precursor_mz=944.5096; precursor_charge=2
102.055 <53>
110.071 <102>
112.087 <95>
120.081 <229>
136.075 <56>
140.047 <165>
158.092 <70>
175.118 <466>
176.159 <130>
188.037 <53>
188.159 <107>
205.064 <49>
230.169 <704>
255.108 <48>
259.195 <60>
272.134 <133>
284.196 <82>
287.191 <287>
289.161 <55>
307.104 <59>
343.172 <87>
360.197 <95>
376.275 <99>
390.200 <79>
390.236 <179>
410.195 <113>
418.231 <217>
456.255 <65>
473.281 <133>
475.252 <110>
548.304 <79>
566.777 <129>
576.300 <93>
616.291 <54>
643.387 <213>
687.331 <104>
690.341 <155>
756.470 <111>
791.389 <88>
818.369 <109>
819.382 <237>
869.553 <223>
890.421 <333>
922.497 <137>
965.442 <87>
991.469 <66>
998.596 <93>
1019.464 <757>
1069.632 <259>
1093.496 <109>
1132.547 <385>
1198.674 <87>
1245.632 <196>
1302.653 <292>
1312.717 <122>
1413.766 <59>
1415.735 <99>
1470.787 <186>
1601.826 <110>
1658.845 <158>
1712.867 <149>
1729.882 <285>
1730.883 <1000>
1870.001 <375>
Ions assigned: y1 175.12, y2 289.16, y3 360.20, y4 473.28, y6 643.39, y7 756.47, y8 869.55, y9 998.60, y10 1069.63, y11 1198.67, y12 1312.72, y13 1413.77, y14 1470.79, y15 1601.83, b1 287.19, b2 418.23, b3 475.25, b4 576.30, b5 690.34, b6 819.38, b7 890.42, b8 1019.46, b9 1132.55, b10 1245.63, b11 1302.65, b12 1415.74, y1-NH3 158.09, y2-NH3 272.13, y3-NH3 343.17, y4-NH3 456.26, a1 259.20, a2 390.24, a4 548.30, a6 791.39, a8 991.47, int LIG 284.20, imm(E) 102.06, imm(R-NH3) 112.09, cleaved tag 230.17
Peptide: (tmt)-GMGTNEAELIGILANR, 99%
Mods: a TMT 6/10/11-plex tag on the N-terminus; Formula: C77[13C]4H139N22[15N]O26S; Monoisotopic mass: 1887.0087 Da; Precursor error: -2.1 ppm; Matched intensity: 64%; Backbone bonds with an ion: 15 of 15; Protein: Annexin (NEMVEDRAFT_v1g195888, A7T6G0); Location: 3-18; Organism: Nematostella vectensis

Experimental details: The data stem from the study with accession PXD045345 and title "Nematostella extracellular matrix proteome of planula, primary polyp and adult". The sample was taken from Nematostella vectensis. Sample details: material: decellularized mesoglea (extracellular matrix). enzyme=trypsin. Instrument used: Q Exactive.